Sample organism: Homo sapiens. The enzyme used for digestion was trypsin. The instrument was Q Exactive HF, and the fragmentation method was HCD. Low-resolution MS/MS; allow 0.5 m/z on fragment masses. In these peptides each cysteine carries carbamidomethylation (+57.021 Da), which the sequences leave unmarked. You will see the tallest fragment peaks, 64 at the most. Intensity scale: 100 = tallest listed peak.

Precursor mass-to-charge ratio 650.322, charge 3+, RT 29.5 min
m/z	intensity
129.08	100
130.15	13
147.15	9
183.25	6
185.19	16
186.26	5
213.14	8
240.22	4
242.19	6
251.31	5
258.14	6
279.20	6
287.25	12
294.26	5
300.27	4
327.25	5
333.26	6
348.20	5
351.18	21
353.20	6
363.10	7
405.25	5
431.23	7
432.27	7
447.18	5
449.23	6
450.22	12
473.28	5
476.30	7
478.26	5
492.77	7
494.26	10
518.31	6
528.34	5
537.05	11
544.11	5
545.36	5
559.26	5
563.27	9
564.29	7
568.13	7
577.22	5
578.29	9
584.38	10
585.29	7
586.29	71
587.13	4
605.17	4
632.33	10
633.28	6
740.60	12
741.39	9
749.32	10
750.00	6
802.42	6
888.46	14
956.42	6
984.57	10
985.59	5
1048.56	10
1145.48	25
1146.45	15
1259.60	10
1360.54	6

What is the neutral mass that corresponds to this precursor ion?
1947.944 Da, found by subtracting 1.00728 from the m/z and multiplying the difference by 3.

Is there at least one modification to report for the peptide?
The answer is no.

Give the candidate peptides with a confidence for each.
IKPIHTNPCFYQSSEK
Assignment confidence: almost certain

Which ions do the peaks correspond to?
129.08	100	y1-H2O
130.15	13	n/a
147.15	9	y1
183.25	6	n/a
185.19	16	n/a
186.26	5	n/a
213.14	8	n/a
240.22	4	n/a
242.19	6	b2
251.31	5	n/a
258.14	6	y2-H2O
279.20	6	n/a
287.25	12	n/a
294.26	5	n/a
300.27	4	n/a
327.25	5	n/a
333.26	6	n/a
348.20	5	n/a
351.18	21	n/a
353.20	6	n/a
363.10	7	y3
405.25	5	n/a
431.23	7	n/a
432.27	7	y4-H2O
447.18	5	n/a
449.23	6	n/a
450.22	12	y4
473.28	5	n/a
476.30	7	n/a
478.26	5	n/a
492.77	7	n/a
494.26	10	n/a
518.31	6	n/a
528.34	5	n/a
537.05	11	n/a
544.11	5	n/a
545.36	5	n/a
559.26	5	n/a
563.27	9	n/a
564.29	7	n/a
568.13	7	n/a
577.22	5	n/a
578.29	9	y5
584.38	10	n/a
585.29	7	n/a
586.29	71	n/a
587.13	4	n/a
605.17	4	n/a
632.33	10	n/a
633.28	6	n/a
740.60	12	y12-H2O(2+)
741.39	9	y6
749.32	10	y12(2+)
750.00	6	n/a
802.42	6	n/a
888.46	14	y7
956.42	6	n/a
984.57	10	n/a
985.59	5	n/a
1048.56	10	y8
1145.48	25	y9
1146.45	15	y9 iso1
1259.60	10	y10
1360.54	6	y11

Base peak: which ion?
The m/z 129.08 peak is y1-H2O, meaning the last residue (K), charge 1+ after loss of water.

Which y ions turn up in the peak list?
y1, y3, y4, y5, y6, y7, y8, y9, y10, y11 and y12.

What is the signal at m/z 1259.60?
The peak at m/z 1259.60 belongs to y10, i.e. the last 10 residues (NPCFYQSSEK), charge 1+.